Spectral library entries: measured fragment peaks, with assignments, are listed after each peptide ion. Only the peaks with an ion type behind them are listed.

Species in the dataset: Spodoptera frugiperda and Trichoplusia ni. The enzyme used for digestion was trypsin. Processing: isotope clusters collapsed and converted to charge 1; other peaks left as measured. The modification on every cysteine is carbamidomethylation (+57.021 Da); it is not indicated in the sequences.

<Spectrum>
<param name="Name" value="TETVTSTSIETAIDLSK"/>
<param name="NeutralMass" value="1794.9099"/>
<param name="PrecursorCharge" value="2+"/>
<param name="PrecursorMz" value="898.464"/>
<peak_mz>129.102 130.087 147.113 173.129 201.123 203.103 213.087 231.098 234.145 284.160 302.169 314.135 332.145 347.229 413.203 431.215 462.256 514.257 532.262 575.346 601.286 646.381 702.338 747.430 858.459 876.467 989.558 1076.591 1177.628 1264.659 1347.701 1365.712 1464.794 1565.821</peak_mz>
<relInt>3 3 3 20 25 28 3 69 15 5 11 60 44 5 25 6 25 4 6 16 11 15 4 37 5 48 19 49 32 64 7 100 5 6</relInt>
<annotation>"y(1)-H2O" "y(1)-NH3" "y(1)" "internal TV-CO" "internal TV" "a(2)" "b(2)-H2O" "b(2)" "y(2)" "internal TVT-H2O" "internal TVT" "b(3)-H2O" "b(3)" "y(3)" "b(4)-H2O" "b(4)" "y(4)" "b(5)-H2O" "b(5)" "y(5)" "b(6)-H2O" "y(6)" "b(7)-H2O" "y(7)" "y(8)-H2O" "y(8)" "y(9)" "y(10)" "y(11)" "y(12)" "y(13)-H2O" "y(13)" "y(14)" "y(15)"</annotation>
</Spectrum>
Estimated confidence: 0.99

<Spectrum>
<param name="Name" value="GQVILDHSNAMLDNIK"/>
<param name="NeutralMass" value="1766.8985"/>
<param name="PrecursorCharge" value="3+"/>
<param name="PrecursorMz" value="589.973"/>
<peak_mz>129.102 130.086 147.113 169.061 185.165 186.088 213.160 253.093 260.198 285.155 343.162 366.180 374.241 489.270 562.783 602.349 733.386 783.403 804.438 850.445 1005.504 1142.563 1239.584 1257.593 1352.664 1370.676 1483.761 1582.831</peak_mz>
<relInt>6 7 13 43 16 98 14 9 8 16 7 5 15 15 5 20 34 5 14 7 56 55 12 32 24 78 100 73</relInt>
<annotation>"y(1)-H2O" "y(1)-NH3" "y(1)" "b(2)-NH3" "internal VI-CO" "b(2)" "internal VI" "internal DH" "y(2)" "b(3)" "internal LDN" "internal LDH" "y(3)" "y(4)" "y(10)-H2O 2+" "y(5)" "y(6)" "y(14)-NH3 2+" "y(7)" "b(8)" "y(9)" "y(10)" "y(11)-H2O" "y(11)" "y(12)-H2O" "y(12)" "y(13)" "y(14)"</annotation>
</Spectrum>
Estimated confidence: 0.99

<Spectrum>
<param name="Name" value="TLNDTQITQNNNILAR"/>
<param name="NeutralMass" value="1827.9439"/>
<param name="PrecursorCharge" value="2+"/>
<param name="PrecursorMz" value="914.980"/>
<peak_mz>158.092 175.119 187.145 215.139 246.158 359.240 444.211 459.185 700.414 814.456 942.518 1043.561 1156.651 1267.683 1284.705 1385.767</peak_mz>
<relInt>5 6 24 13 4 12 4 4 4 15 23 100 48 5 21 5</relInt>
<annotation>"y(1)-NH3" "y(1)" "a(2)" "b(2)" "y(2)" "y(3)" "b(4)" "internal NDTQ" "y(6)" "y(7)" "y(8)" "y(9)" "y(10)" "y(11)-NH3" "y(11)" "y(12)"</annotation>
</Spectrum>
Estimated confidence: 0.99